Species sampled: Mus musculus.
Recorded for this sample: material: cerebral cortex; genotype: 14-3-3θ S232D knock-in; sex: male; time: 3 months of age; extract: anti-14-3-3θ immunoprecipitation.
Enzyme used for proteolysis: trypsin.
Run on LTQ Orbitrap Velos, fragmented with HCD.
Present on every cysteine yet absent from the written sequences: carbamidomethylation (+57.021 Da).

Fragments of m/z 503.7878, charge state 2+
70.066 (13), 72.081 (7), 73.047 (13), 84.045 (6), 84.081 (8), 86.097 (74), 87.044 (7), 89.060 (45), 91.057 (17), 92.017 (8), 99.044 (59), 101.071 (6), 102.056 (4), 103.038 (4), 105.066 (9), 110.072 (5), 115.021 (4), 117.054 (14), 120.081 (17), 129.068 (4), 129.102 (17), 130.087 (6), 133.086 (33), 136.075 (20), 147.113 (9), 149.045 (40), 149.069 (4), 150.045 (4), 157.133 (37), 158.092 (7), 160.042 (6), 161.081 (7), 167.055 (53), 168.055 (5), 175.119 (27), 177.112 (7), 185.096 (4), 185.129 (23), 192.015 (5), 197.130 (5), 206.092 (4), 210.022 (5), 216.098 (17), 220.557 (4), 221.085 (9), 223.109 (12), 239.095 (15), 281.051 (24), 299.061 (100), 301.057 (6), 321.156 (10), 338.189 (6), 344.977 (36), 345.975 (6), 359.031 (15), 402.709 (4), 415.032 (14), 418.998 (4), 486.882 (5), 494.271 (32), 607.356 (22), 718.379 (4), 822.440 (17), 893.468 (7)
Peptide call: LASQLGVYR
How sure: 99%
Theoretical neutral mass: 1005.5607 Da | Error: +0.3 ppm | Matched intensity: 30% | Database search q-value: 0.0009 | Source protein: Breakpoint cluster region protein (Bcr, Q6PAJ1) | Protein positions: 583-591
Annotated peaks:
175.119 y1+
338.189 y2+
494.271 y4+
607.356 y5+
822.440 y7+
893.468 y8+
185.129 b2+
158.092 y1-NH3+
321.156 y2-NH3+
718.379 y6-NH3+
157.133 a2+
72.081 imm(V)
84.045 imm(Q-NH3)
86.097 imm(L/I)
101.071 imm(Q)
136.075 imm(Y)